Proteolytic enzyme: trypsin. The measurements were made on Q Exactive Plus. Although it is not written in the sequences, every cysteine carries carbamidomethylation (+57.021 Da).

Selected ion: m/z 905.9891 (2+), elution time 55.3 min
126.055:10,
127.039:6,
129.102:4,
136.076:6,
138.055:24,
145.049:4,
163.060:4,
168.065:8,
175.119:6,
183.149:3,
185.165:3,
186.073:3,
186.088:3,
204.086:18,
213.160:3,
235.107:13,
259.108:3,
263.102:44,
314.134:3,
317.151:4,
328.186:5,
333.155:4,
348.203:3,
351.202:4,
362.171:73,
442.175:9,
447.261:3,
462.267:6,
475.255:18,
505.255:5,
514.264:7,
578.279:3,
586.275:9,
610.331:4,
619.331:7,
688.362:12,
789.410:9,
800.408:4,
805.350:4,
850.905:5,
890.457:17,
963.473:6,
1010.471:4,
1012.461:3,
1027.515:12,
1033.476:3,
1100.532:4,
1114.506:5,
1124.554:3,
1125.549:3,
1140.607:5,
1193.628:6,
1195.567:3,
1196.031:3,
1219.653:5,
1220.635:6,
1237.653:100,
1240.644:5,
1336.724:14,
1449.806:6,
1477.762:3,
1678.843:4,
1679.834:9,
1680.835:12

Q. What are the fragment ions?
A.
* 175.119 = y1 +R
* 462.267 = y4 +TSV
* 688.362 = y6 +PE
* 789.410 = y7 +T
* 890.457 = y8 +T
* 1027.515 = y9 +H
* 514.264 = y9^2
* 1140.607 = y10 +L
* 1237.653 = y11 +P
* 619.331 = y11^2
* 1336.724 = y12 +V
* 1449.806 = y13 +I
* 263.102 = b2 +DF
* 362.171 = b3 +V
* 475.255 = b4 +I
* 505.255 = y9-H2O^2
* 1219.653 = y11-H2O
* 1220.635 = y11-NH3
* 610.331 = y11-H2O^2
* 235.107 = a2
* 447.261 = a4
* 185.165 = VI-CO internal
* 213.160 = VI internal
* 348.203 = PLH internal

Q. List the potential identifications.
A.
1. DFVIVPLHTTPETSVR (firm, 99%)

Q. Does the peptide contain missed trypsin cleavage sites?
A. No site was missed.

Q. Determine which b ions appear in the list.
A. b2, b3 and b4.

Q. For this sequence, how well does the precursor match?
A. With a calculated m/z of 905.9885, the error comes to +0.6 ppm.

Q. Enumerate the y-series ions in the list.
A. y1, y4, y6, y7, y8, y9, y10, y11, y12 and y13.